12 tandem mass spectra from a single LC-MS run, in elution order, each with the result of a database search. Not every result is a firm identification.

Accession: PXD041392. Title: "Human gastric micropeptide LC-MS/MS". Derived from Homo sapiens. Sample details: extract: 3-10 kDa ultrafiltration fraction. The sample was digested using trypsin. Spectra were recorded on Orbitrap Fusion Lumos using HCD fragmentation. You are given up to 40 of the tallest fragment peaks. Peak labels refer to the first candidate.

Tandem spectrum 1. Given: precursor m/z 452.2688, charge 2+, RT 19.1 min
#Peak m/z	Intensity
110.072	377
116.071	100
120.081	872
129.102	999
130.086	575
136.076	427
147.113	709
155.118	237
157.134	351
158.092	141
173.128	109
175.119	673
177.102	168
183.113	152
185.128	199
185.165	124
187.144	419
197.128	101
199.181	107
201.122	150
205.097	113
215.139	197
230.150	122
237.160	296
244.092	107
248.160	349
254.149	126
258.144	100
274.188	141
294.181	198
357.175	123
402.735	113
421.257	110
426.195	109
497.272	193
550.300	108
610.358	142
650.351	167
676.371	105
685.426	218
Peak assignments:
mz,ion
129.10,y1-18
120.08,Imm-F
147.11,y1
130.09,y1-17
237.16,b2-17
294.18,y2
497.27,b4
650.35,y5
610.36,b5
357.18,int NEL
ID: (+26)-VKNELFK - very likely, 85% / something unlisted - long shot, 15%
Precursor error: +0.5 ppm
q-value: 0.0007

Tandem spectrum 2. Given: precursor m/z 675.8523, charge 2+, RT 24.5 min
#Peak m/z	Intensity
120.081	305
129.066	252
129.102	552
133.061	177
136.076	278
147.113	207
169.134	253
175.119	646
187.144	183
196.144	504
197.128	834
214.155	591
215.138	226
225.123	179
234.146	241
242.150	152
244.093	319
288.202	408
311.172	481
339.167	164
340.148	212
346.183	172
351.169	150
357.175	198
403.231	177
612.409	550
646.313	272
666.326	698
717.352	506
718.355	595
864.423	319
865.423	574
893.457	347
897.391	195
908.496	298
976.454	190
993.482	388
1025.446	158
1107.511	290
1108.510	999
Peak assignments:
mz,ion
197.13,b2
129.10,y1-18
311.17,b3
893.46,y8
120.08,Imm-F
646.31,b6
169.13,a2
234.15,y2
147.11,y1
ID: (+26)-IGNFSTDIKDSK - likely, 80% / something unlisted - long shot, 20%

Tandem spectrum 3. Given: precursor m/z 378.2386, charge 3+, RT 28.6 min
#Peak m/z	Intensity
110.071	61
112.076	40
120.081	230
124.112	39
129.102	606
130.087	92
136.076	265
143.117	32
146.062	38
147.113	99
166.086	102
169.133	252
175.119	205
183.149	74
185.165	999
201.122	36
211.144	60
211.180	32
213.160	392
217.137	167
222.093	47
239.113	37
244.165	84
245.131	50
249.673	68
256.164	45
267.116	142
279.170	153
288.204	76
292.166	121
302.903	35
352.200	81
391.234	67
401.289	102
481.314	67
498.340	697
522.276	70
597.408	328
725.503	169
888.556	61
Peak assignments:
mz,ion
498.34,y4
597.41,y5
136.08,Imm-Y
175.12,y1
725.50,y6
217.14,a2
401.29,y3
288.20,y2
522.28,int MYKV
249.67,y4^2
391.23,int YKV
481.31,y4-17
245.13,b2
ID: IMYKVPLIR - very likely, 90%
Elemental formula: C54H93N13O11S
Precursor error: +8.9 ppm
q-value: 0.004
Termini: one end was not made by the enzyme

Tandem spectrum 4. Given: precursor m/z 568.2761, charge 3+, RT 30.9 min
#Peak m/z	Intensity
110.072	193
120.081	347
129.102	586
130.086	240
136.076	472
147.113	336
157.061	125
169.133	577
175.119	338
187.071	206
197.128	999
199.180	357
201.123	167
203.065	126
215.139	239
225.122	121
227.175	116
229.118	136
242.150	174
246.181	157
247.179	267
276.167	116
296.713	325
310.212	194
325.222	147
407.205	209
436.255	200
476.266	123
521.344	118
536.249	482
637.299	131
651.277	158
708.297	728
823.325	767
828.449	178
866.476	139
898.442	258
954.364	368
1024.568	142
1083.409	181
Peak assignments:
mz,ion
197.13,b2
823.33,y7
708.30,y6
169.13,a2
536.25,y4
954.36,y8
175.12,y1
407.21,y3
1083.41,y9
201.12,int VE-28
651.28,y5
325.22,b3
229.12,int VE
521.34,b5
276.17,y2
ID: (+26)-VAKPVVEMDGDEMTR - very likely, 85% / something unlisted - long shot, 15%
Precursor error: -0.1 ppm
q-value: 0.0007

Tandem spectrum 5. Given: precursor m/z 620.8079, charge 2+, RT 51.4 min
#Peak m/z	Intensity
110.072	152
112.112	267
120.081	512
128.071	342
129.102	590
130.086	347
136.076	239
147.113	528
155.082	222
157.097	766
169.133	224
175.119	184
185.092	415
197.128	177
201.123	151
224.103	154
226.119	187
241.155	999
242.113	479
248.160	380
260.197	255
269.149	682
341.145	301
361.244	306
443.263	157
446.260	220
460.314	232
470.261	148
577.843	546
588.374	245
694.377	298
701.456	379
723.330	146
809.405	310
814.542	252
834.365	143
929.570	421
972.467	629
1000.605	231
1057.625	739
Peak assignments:
mz,ion
241.16,a2
269.15,b2
972.47,y8
129.10,y1-18
147.11,y1
120.08,Imm-F
130.09,y1-17
809.41,y7
694.38,y6
112.11,a1
260.20,y2
136.08,Imm-Y
446.26,y4
834.37,b7-18
ID: (+26)-IEYDTFGELK - likely, 80% / something unlisted - long shot, 20%

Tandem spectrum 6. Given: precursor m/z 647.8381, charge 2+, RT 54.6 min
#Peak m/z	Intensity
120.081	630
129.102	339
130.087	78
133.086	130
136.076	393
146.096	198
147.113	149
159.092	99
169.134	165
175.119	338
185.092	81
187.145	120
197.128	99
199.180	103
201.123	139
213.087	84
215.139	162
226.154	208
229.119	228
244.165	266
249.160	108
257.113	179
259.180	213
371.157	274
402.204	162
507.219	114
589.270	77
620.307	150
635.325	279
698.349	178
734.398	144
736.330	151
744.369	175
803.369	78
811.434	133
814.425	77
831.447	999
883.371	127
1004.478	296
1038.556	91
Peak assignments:
mz,ion
120.08,Imm-F
136.08,Imm-Y
129.10,y1-18
371.16,b3
244.17,y2
229.12,a2
226.15,y2-18
257.11,b2
698.35,y6
147.11,y1
811.43,y7
1038.56,y9
130.09,y1-17
ID: (+26)-TENLLGSYFPK - very likely, 85% / something unlisted - long shot, 15%
Precursor error: +0.9 ppm
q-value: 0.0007

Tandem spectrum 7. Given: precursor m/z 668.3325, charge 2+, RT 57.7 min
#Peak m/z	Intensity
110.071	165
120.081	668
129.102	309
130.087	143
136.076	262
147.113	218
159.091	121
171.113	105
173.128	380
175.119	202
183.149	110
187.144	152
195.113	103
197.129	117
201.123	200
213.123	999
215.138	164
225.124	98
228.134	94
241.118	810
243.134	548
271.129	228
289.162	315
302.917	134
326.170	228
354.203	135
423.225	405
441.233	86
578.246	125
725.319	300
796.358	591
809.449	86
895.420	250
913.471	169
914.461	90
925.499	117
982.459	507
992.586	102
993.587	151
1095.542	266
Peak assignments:
mz,ion
213.12,a2
241.12,b2
120.08,Imm-F
796.36,y7
982.46,y9
423.23,b4-18
173.13,int LS-28
289.16,y2
725.32,y6
1095.54,y10
895.42,y8
175.12,y1
201.12,int LS
354.20,b3
578.25,y5
171.11,int VA
914.46,b9-18
441.23,b4
ID: (+26)-DVLSVAFSSDNR - likely, 80% / something unlisted - long shot, 20%

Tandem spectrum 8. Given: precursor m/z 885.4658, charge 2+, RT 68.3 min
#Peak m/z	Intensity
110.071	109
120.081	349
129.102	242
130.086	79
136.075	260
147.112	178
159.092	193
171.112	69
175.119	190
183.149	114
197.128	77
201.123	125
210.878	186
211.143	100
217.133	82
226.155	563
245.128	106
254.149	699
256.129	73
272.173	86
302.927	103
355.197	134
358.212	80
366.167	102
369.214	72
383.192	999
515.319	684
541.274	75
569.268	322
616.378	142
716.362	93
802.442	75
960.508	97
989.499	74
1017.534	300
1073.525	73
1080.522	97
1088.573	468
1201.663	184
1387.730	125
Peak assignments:
mz,ion
383.19,b3
254.15,b2
515.32,y5
226.16,a2
1088.57,y11
569.27,b4
1017.53,y10
129.10,y1-18
159.09,Imm-W
1201.66,y12
147.11,y1
355.20,a3
1387.73,y13
366.17,b3-17
960.51,y9
130.09,y1-17
541.27,a4
802.44,y7
256.13,int PSA
369.21,int PSAL
ID: (+26)-NLEWIAGGTWTPSALK - very likely, 85% / something unlisted - long shot, 15%
Precursor error: +1.3 ppm
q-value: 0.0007

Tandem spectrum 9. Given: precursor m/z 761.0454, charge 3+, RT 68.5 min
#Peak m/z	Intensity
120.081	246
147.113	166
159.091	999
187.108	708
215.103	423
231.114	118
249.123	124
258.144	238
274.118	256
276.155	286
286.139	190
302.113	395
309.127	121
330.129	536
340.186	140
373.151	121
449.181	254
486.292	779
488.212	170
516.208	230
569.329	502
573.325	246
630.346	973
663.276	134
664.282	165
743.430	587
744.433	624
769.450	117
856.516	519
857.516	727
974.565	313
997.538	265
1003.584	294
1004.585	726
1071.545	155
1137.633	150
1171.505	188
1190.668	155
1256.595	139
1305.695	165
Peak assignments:
mz,ion
569.33,y5
997.54,y9
120.08,Imm-F
1171.51,b12
147.11,y1
769.45,y7
ID: GTEAAGAMFLEAIPMSIPPEVK and a sodium ion in place of a proton (+21.982 Da), position not fixed by the fragments - long shot, 35% / something unlisted - likely, 65%

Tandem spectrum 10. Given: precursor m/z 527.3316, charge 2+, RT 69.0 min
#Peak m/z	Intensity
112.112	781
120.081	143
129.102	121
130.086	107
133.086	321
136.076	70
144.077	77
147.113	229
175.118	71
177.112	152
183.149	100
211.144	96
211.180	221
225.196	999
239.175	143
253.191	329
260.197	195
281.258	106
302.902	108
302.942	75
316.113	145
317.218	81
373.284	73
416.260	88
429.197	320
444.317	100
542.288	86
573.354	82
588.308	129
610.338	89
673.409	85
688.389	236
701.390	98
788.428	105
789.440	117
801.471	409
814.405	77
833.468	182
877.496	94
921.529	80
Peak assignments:
mz,ion
225.20,a2
112.11,a1
801.47,y7
253.19,b2
429.20,int IDEA
688.39,y6
147.11,y1
260.20,y2
316.11,int DEA
129.10,y1-18
130.09,y1-17
444.32,y4
610.34,b5
573.35,y5
373.28,y3
ID: (+26)-LLIDEAILK - likely, 80% / something unlisted - long shot, 20%

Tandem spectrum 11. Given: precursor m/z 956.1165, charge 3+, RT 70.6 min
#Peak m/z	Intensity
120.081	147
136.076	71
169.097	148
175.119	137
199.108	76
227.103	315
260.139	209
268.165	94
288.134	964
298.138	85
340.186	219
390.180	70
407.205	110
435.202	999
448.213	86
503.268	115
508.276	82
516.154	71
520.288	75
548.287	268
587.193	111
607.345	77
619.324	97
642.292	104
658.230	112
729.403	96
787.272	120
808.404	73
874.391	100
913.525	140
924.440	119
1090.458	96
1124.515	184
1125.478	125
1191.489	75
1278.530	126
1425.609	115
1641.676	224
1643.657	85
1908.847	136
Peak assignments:
mz,ion
435.20,b3
288.13,b2
227.10,int PE
548.29,b4
1641.68,y15
340.19,int PEL
260.14,a2
1124.52,y21^2
169.10,int AP
120.08,Imm-F
175.12,y1
1908.85,y18
1278.53,y12
1425.61,y13
407.21,a3
642.29,y6
874.39,y8
619.32,b5
1090.46,y10
268.17,int PAV
448.21,y4
298.14,int APE
508.28,int PELPA
607.35,int PELPAV
199.11,int PE-28
520.29,a4
1191.49,y11
ID: (+26)-FNFLAPELPAVSEFSTSETMGHSADR - very likely, 90%
Precursor error: -0.1 ppm
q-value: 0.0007

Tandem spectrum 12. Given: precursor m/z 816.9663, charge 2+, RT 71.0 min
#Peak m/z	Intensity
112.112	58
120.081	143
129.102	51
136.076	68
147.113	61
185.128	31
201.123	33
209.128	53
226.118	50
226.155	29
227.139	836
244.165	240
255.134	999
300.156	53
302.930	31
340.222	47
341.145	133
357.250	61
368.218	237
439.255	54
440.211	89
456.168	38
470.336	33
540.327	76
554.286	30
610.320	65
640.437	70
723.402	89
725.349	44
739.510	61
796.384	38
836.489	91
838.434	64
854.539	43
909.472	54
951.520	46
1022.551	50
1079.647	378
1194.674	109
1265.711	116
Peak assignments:
mz,ion
255.13,b2
227.14,a2
1079.65,y10
244.17,y2
368.22,b3
341.15,int DPQ
1265.71,y12
1194.67,y11
440.21,int PQDV
540.33,y10^2
640.44,y6
610.32,int PQDVGL
147.11,y1
357.25,y3
739.51,y7
439.26,b4
300.16,int LAD
129.10,y1-18
226.12,int PQ
340.22,a3
854.54,y8
470.34,y4
185.13,int LA
554.29,b5
226.16,y2-18
ID: (+26)-DLLADPQDVGLLLPK - very likely, 85% / something unlisted - long shot, 15%
Precursor error: +2.8 ppm
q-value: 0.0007